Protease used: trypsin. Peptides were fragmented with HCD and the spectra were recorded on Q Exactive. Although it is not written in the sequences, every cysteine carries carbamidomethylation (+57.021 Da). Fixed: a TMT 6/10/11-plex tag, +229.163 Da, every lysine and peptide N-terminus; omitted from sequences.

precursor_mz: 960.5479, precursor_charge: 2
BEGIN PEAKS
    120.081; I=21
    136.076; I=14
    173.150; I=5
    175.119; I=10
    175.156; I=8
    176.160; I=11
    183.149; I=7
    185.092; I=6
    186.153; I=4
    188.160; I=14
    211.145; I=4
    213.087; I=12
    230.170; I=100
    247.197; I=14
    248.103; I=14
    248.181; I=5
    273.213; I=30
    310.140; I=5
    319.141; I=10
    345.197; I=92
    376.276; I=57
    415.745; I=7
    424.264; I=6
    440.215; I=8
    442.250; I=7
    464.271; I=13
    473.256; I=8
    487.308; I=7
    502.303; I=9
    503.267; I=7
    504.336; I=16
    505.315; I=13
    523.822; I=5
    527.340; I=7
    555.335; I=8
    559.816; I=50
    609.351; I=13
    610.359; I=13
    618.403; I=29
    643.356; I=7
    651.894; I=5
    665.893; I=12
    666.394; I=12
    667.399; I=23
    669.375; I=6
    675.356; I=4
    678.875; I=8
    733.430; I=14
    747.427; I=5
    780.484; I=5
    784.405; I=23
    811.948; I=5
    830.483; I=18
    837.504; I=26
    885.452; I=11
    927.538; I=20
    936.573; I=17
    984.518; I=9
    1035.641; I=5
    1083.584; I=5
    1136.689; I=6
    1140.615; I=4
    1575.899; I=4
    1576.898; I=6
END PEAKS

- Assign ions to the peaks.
  376.276 → y1 +K
504.336 → y2 +Q
667.399 → y3 +Y
780.484 → y4 +L
837.504 → y5 +G
936.573 → y6 +V
1035.641 → y7 +V
1136.689 → y8 +T
1575.899 → y12
345.197 → b1 +D
442.250 → b2 +P
555.335 → b3 +L
669.375 → b4 +N
784.405 → b5 +D
885.452 → b6 +T
984.518 → b7 +V
1083.584 → b8 +V
1140.615 → b9 +G
487.308 → y2-NH3
527.340 → a3
440.215 → PLND internal
136.076 → immonium Y
230.170 → intact tag
1576.898 → y12 isotope

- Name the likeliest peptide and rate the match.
  DPLNDTVVGLYQK, probability 0.99

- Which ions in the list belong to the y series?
  y1, y2, y3, y4, y5, y6, y7, y8 and y12.